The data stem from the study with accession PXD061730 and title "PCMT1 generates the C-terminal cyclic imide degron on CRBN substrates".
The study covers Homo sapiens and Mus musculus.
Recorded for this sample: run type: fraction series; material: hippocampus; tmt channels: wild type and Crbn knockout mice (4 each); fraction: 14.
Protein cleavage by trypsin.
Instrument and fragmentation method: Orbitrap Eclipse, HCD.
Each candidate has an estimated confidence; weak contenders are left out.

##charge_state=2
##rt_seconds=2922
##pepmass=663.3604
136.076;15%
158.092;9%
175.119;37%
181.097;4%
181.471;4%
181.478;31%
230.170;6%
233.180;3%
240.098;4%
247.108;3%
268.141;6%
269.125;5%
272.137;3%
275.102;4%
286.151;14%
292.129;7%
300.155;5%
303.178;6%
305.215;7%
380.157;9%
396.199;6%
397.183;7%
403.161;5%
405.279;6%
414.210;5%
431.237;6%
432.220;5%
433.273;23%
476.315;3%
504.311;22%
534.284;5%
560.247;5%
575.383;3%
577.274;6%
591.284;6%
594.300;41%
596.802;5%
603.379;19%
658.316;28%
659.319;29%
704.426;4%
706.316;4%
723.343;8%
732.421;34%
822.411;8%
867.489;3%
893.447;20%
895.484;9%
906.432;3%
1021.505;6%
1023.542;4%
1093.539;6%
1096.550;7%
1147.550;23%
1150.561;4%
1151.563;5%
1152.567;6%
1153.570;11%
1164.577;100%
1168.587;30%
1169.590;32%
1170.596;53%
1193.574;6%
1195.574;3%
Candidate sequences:
#1 (tmtpro)-QAVEYQQR [0.99]
Chemical formula: C51[13C]7H93N15[15N]2O18 | Precursor mass error: +0.2 ppm | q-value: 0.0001 | Measured neutral mass: 1324.706 Da | Residues the ladder does not order: none
What each peak is:
ion	m/z
imm. Y	136.076
y1-NH3	158.092
y1	175.119
y2-NH3	286.151
int AVE	300.155
y2	303.178
whole tag	305.215
a1	405.279
y3-NH3	414.210
y3	431.237
b1	433.273
a2	476.315
b2	504.311
a3	575.383
y4-NH3	577.274
y4	594.300
b3	603.379
a4	704.426
y5-NH3	706.316
y5	723.343
b4	732.421
y6	822.411
a5	867.489
y7	893.447
b5	895.484
b6	1023.542